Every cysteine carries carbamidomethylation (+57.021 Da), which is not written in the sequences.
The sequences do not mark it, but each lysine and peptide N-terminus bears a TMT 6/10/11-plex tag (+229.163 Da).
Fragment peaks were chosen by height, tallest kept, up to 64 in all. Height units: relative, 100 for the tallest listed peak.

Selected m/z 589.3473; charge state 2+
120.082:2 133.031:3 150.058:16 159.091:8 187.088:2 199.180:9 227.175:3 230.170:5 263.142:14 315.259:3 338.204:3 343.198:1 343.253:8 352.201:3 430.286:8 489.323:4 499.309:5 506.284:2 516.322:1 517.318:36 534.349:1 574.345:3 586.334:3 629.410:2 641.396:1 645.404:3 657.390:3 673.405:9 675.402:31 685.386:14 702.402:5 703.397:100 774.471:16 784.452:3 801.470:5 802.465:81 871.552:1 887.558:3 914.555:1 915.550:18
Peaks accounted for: y1 +M 150.06; y2 +L 263.14; b1 +L 343.25; b2 +S 430.29; b3 +S 517.32; b4 +W 703.40; b5 +V 802.47; b6 +L 915.55; b3-18 499.31; b4-18 685.39; b5-18 784.45; a1 315.26; a3 489.32; a4 675.40; a5 774.47; a6 887.56; internal LL-28 199.18; internal LL 227.18; Imm-W 159.09; cleaved tag 230.17
Ranked matches:
* LSSWVLLM	very strong
PTMs: only the fixed ones
Formula: C53[13C]4H93N10[15N]O13S
Monoisotopic mass: 1176.6780 Da
Source protein: Alpha-1-antitrypsin (SERPINA1, P01009)
Observed mass: 1176.680 Da
Peptide ends: one end was not made by the enzyme

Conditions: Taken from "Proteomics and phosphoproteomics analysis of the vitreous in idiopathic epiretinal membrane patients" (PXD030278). The biological source of the sample is Homo sapiens. The proteins underwent trypsin digestion. The instrument was Orbitrap Exploris 480, and the fragmentation method was HCD.